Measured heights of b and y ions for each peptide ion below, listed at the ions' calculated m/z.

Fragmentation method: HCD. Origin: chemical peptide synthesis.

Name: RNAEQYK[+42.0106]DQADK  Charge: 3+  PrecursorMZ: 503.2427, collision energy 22
147.113 7 y1
236.119 6 b4^2
262.140 11 y2
271.151 3 b2
288.635 5 y5^2
300.148 21 b5^2
333.177 11 y3
342.188 14 b3
373.688 21 y6^2
381.680 5 b6^2
455.219 37 y7^2
461.235 11 y4
466.733 28 b7^2
471.231 45 b4
519.249 8 y8^2
524.246 6 b8^2
576.262 100 y5
588.276 6 b9^2
599.290 75 b5
623.794 10 b10^2
681.308 6 b11^2
746.368 68 y6
762.353 27 b6
909.431 44 y7
932.458 5 b7
1037.490 2 y8
1047.485 1 b8

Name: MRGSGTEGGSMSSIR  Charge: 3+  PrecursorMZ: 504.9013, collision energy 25
175.119 7 y1
288.149 3 b2
288.203 3 y2
295.639 3 b6^2
297.157 9 y5^2
340.673 6 y6^2
360.161 4 b7^2
369.184 2 y7^2
375.235 20 y3
397.695 2 y8^2
417.182 5 b9^2
432.202 2 b4
460.698 9 b10^2
462.267 100 y4
489.224 9 b5
569.734 1 b12^2
590.271 30 b6
593.308 47 y5
680.340 23 y6
719.314 33 b7
737.361 21 y7
776.336 9 b8
794.383 40 y8
833.357 15 b9
920.389 16 b10
923.425 3 y9
1051.430 1 b11

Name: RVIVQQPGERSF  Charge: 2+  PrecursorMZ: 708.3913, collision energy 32
253.118 27 y2
409.219 35 y3
468.329 27 b4
582.336 100 b10^2
596.388 37 b5
625.852 32 b11^2
692.336 49 y6
724.446 93 b6
820.395 26 y7
878.521 20 b8
948.453 19 y8
1007.563 51 b9
1047.522 24 y9
1160.606 34 y10
1259.674 17 y11

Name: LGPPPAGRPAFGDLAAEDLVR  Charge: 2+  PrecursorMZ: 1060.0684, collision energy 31
171.113 3 b2
175.119 64 y1
268.166 8 b3
274.187 7 y2
365.218 5 b4
387.271 100 y3
502.298 29 y4
533.308 4 b6
702.378 7 y6
709.383 2 b15^2
746.431 29 b8
765.407 3 y14^2
773.415 7 y7
793.918 3 y15^2
866.936 12 b18^2
886.499 93 y8
923.478 3 b19^2
926.489 3 y18^2
975.016 26 y19^2
1001.526 4 y9
1003.526 10 y20^2
1058.548 5 y10
1118.611 3 b12
1205.616 3 y11
1233.637 73 b13
1276.653 4 y12
1346.722 3 b14
1373.706 43 y13
1417.759 3 b15
1488.796 3 b16
1617.838 10 b17
1732.865 47 b18
1845.949 4 b19

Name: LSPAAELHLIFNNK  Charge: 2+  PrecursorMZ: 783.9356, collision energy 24
147.113 1 y1
201.123 3 b2
261.156 3 y2
369.213 1 b4
375.199 4 y3
440.250 2 b5
522.267 9 y4
569.293 3 b6
599.833 2 y10^2
635.351 6 y5
682.377 3 b7
683.878 100 y12^2
727.394 14 y13^2
748.435 5 y6
819.436 3 b8
885.494 10 y7
932.520 4 b9
998.578 5 y8
1045.604 6 b10
1127.621 4 y9
1192.672 2 b11
1198.658 4 y10
1269.695 2 y11
1306.715 1 b12
1366.748 4 y12

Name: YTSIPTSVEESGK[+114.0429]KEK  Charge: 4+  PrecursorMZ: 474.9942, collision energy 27
147.113 8 y1
265.118 23 b2
276.155 20 y2
352.150 6 b3
383.203 4 y9^3
395.725 10 y6^2
412.214 3 y10^3
460.246 13 y7^2
465.234 14 b4
478.247 42 y12^3
524.767 59 y8^2
562.287 6 b5
574.301 41 y9^2
617.817 100 y10^2
668.341 43 y11^2
703.410 7 y5
716.868 31 y12^2
747.360 8 b13^2
790.442 10 y6
919.484 6 y7
1048.527 6 y8

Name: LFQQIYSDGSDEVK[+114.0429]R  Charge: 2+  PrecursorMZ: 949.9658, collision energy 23
175.119 10 y1
261.160 5 b2
389.218 14 b3
417.257 11 y2
516.325 6 y3
517.277 36 b4
630.361 47 b5
635.289 1 y10^2
645.368 7 y4
755.860 8 y12^2
760.395 7 y5
793.424 20 b6
819.890 36 y13^2
847.427 6 y6
880.456 6 b7
893.424 17 y14^2
904.448 33 y7
995.483 12 b8
1019.475 22 y8
1052.505 2 b9
1106.507 57 y9
1139.537 2 b10
1254.564 3 b11
1269.571 100 y10
1382.655 26 y11
1482.675 2 b13
1510.713 13 y12
1724.813 5 b14

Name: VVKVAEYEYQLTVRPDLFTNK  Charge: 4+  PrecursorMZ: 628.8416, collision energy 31
147.113 15 y1
199.144 11 b2
261.156 24 y2
327.239 4 b3
362.203 15 y3
395.229 2 b7^2
426.307 5 b4
459.750 4 b8^2
495.772 8 y8^2
497.345 5 b5
509.272 4 y4
532.291 2 y13^3
545.306 16 y9^2
595.830 68 y10^2
622.356 11 y5
626.387 21 b6
652.372 100 y11^2
712.377 1 b12^2
716.401 53 y12^2
737.383 2 y6
772.074 5 y19^3
789.451 21 b7
797.933 45 y13^2
834.436 9 y7
862.454 12 y14^2
918.493 31 b8
943.986 4 y15^2
990.537 2 y8
1044.026 4 y17^2
1081.556 5 b9
1089.605 2 y9
1093.560 2 y18^2
1190.653 7 y10
1209.615 4 b10
1303.737 2 y11

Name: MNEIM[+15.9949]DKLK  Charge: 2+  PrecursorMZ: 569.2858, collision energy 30
147.113 41 y1
246.091 100 b2
260.197 23 y2
375.133 83 b3
388.292 38 y3
446.744 11 y7^2
488.217 5 b4
503.319 19 y4
503.766 75 y8^2
650.354 68 y5
750.280 4 b6
763.438 65 y6
892.481 93 y7
991.459 17 b8
1006.524 67 y8

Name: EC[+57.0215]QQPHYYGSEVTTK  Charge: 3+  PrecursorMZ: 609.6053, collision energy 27
147.113 5 y1
248.160 3 y2
290.081 6 b2
349.208 4 y3
442.722 1 y8^2
448.277 4 y4
577.319 2 y5
592.783 20 y10^2
641.309 100 y11^2
664.351 6 y6
705.338 11 y12^2
721.373 15 y7
769.368 15 y13^2
849.383 4 y14^2
884.436 12 y8
1047.499 15 y9
1184.558 1 y10
1281.611 3 y11

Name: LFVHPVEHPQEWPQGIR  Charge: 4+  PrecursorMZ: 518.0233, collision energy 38
175.119 45 y1
261.160 39 b2
285.672 24 y5^2
288.203 6 y2
345.224 100 y3
360.228 2 b3
473.283 55 y4
480.259 11 b8^2
497.287 28 b4
528.785 1 b9^2
555.788 8 y9^2
570.336 90 y5
592.814 17 b10^2
594.340 1 b5
624.318 3 y10^2
657.336 27 b11^2
693.408 1 b6
738.373 1 y12^2
756.415 18 y6
786.900 10 y13^2
822.451 14 b7
885.458 14 y7
959.510 23 b8
1013.516 7 y8
1110.569 28 y9

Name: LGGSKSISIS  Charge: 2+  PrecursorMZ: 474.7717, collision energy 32
106.050 40 y1
171.113 17 b2
219.134 13 y2
228.134 3 b3
315.166 5 b4
443.261 11 b5
530.293 22 b6
634.377 3 y6
643.377 10 b7
730.409 100 b8
778.430 7 y8
835.452 19 y9
843.493 6 b9

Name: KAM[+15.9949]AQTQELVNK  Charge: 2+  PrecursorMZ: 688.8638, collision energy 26
147.113 19 y1
200.139 9 b2
261.156 100 y2
347.175 10 b3
360.224 27 y3
418.212 7 b4
452.713 19 b8^2
473.308 25 y4
509.255 14 b9^2
546.270 9 b5
558.790 8 b10^2
589.298 7 y10^2
602.351 7 y5
615.811 2 b11^2
624.816 12 y11^2
647.318 5 b6
730.409 8 y6
775.377 7 b7
831.457 19 y7
904.419 36 b8
959.516 13 y8
1017.503 46 b9
1030.553 22 y9
1116.572 79 b10
1177.588 15 y10
1230.615 21 b11
1248.625 31 y11

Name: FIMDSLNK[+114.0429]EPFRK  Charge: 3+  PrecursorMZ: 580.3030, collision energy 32
147.113 12 y1
261.160 22 b2
303.214 4 y2
459.761 3 y6^2
516.783 8 y7^2
547.335 38 y4
573.325 4 y8^2
616.841 23 y9^2
674.354 29 y10^2
676.378 18 y5
739.875 100 y11^2
796.417 13 y12^2
918.516 11 y6
1032.558 19 y7
1232.675 4 y9